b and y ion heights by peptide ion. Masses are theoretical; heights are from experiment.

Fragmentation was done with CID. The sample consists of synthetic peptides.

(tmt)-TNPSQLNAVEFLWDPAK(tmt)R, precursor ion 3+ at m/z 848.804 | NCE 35
    331.218   4 [b1]
    350.737   100 [y4 2+]
    408.250   1 [y5 2+]
    445.261   13 [b2]
    501.290   2 [y6 2+]
    542.314   4 [b3]
    557.832   3 [y7 2+]
    603.414   2 [y3]
    629.346   4 [b4]
    695.888   3 [y9 2+]
    700.467   42 [y4]
    745.422   3 [y10 2+]
    757.404   13 [b5]
    780.940   4 [y11 2+]
    815.494   10 [y5]
    837.962   2 [y12 2+]
    870.488   8 [b6]
    894.504   5 [y13 2+]
    958.533   3 [y14 2+]
    984.531   8 [b7]
    1001.573   16 [y6]
    1050.576   14 [y16 2+]
    1055.568   9 [b8]
    1107.597   14 [y17 2+]
    1114.657   6 [y7]
    1154.637   7 [b9]
    1185.646   17 [b17 2+]
    1261.725   5 [y8]
    1283.679   10 [b10]
    1390.768   6 [y9]
    1430.748   4 [b11]
    1489.836   2 [y10]
    1543.832   4 [b12]
    1560.874   1 [y11]
    1674.917   1 [y12]
    1729.911   2 [b13]
    1844.938   35 [b14]

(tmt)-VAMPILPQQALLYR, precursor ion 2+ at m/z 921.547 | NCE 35
    329.239   15 [b1]
    400.276   31 [b2]
    451.266   1 [y3]
    531.316   37 [b3]
    628.369   2 [b4]
    635.388   1 [y5]
    741.453   14 [b5]
    763.446   1 [y6]
    854.537   30 [b6]
    891.505   1 [y7]
    988.557   34 [y8]
    1079.648   2 [b8]
    1101.641   11 [y9]
    1207.707   1 [b9]
    1214.726   4 [y10]
    1278.744   1 [b10]
    1311.778   100 [y11]
    1391.828   2 [b11]
    1442.819   13 [y12]
    1504.912   1 [b12]
    1513.856   22 [y13]
    1667.976   2 [b13]

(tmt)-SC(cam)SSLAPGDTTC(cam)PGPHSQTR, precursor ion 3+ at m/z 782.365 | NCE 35
    314.662   2 [y5 2+]
    317.202   1 [b1]
    363.188   2 [y6 2+]
    391.699   3 [y7 2+]
    404.225   3 [y3]
    440.225   26 [y8 2+]
    491.257   13 [y4]
    520.241   5 [y9 2+]
    570.764   2 [y10 2+]
    621.288   18 [y11 2+]
    628.316   4 [y5]
    651.297   7 [b4]
    678.802   5 [y12 2+]
    707.312   2 [y13 2+]
    725.369   17 [y6]
    755.839   78 [y14 2+]
    764.381   54 [b5]
    791.357   2 [y15 2+]
    835.418   100 [b6]
    847.899   1 [y16 2+]
    879.443   74 [y8]
    927.919   7 [b16 2+]
    971.435   5 [b17 2+]
    989.492   3 [b8]
    1035.465   6 [b18 2+]
    1039.474   16 [y9]
    1085.988   7 [b19 2+]
    1104.519   14 [b9]
    1140.521   6 [y10]
    1205.567   4 [b10]
    1241.569   1 [y11]
    1306.615   3 [b11]
    1466.645   8 [b12]
    1510.670   4 [y14]

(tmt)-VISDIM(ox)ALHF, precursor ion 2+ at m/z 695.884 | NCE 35
    303.145   28 [y2]
    329.239   3 [b1]
    416.229   3 [y3]
    442.323   3 [b2]
    487.266   4 [y4]
    529.355   1 [b3]
    531.768   4 [y9 2+]
    613.344   100 [b9 2+]
    634.302   2 [y5]
    644.382   26 [b4]
    747.386   12 [y6]
    757.466   8 [b5]
    904.501   6 [b6]
    949.445   2 [y8]
    975.538   16 [b7]
    1062.529   5 [y9]
    1088.622   60 [b8]

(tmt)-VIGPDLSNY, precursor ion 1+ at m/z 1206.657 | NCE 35
    383.156   1 [y3]
    442.323   25 [b2]
    496.240   2 [y4]
    499.344   15 [b3]
    708.320   8 [y6]
    711.424   100 [b5]
    765.341   10 [y7]
    824.508   32 [b6]
    878.425   32 [y8]
    911.540   26 [b7]
    1025.583   42 [b8]

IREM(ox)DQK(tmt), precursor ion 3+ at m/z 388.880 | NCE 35
    252.671   17 [y2 2+]
    270.192   11 [b2]
    273.639   9 [b4 2+]
    310.184   9 [y3 2+]
    331.152   35 [b5 2+]
    376.276   100 [y1]
    395.182   6 [b6 2+]
    399.235   5 [b3]
    448.223   6 [y5 2+]
    504.334   17 [y2]
    526.274   14 [y6 2+]
    546.270   14 [b4]
    619.361   2 [y3]
    661.297   9 [b5]

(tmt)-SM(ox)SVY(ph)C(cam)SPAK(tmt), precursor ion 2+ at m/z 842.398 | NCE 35
    317.202   20 [b1]
    376.276   77 [y1]
    396.218   1 [y5 2+]
    447.313   11 [y2]
    464.238   20 [b2]
    544.366   100 [y3]
    551.270   19 [b3]
    567.267   7 [y7 2+]
    610.783   3 [y8 2+]
    631.398   29 [y4]
    650.338   34 [b4]
    684.301   9 [y9 2+]
    791.428   47 [y5]
    893.368   11 [b5]
    1034.458   43 [y6]
    1053.398   17 [b6]
    1133.526   26 [y7]
    1140.430   10 [b7]
    1220.558   61 [y8]
    1237.483   6 [b8]
    1308.520   38 [b9]
    1367.594   9 [y9]

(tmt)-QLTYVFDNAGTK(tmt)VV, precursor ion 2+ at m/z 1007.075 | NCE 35
    358.229   18 [b1]
    471.313   20 [b2]
    516.798   2 [y8 2+]
    572.361   26 [b3]
    574.413   8 [y3]
    639.866   1 [y10 2+]
    675.460   6 [y4]
    732.482   17 [y5]
    735.424   33 [b4]
    803.519   12 [y6]
    834.492   46 [b5]
    899.001   85 [b12 2+]
    917.562   82 [y7]
    948.535   100 [b13 2+]
    981.561   15 [b6]
    1032.589   18 [y8]
    1096.588   66 [b7]
    1179.657   48 [y9]
    1210.631   10 [b8]
    1278.725   26 [y10]
    1281.668   13 [b9]
    1338.689   4 [b10]
    1439.737   5 [b11]
    1441.789   20 [y11]
    1542.837   19 [y12]
    1655.921   13 [y13]